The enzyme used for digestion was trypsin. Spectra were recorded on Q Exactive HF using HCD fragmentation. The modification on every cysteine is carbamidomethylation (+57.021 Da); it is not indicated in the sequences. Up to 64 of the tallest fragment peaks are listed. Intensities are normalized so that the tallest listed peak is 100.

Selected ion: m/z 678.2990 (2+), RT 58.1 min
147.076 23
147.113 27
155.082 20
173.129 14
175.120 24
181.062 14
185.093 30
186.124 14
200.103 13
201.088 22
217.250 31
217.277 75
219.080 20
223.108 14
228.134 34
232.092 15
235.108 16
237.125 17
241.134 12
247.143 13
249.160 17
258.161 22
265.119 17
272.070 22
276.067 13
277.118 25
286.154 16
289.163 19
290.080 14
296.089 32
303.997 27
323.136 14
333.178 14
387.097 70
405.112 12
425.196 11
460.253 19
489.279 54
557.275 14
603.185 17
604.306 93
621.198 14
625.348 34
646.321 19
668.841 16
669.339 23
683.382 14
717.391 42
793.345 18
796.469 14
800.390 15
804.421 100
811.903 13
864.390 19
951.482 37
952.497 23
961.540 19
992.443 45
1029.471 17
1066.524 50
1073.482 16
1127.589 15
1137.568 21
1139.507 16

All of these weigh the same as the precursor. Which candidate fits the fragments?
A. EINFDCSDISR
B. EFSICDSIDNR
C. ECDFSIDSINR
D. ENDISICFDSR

Answer: C

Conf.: high, 99%
Peak assignments: y1 = 175.12, y2 = 289.16, y4 = 489.28, y5 = 604.31, y6 = 717.39, y7 = 804.42, y8 = 951.48, y9 = 1066.52, b2 = 290.08, b3 = 405.11, b2-H2O = 272.07, b3-H2O = 387.10, b5-H2O = 621.20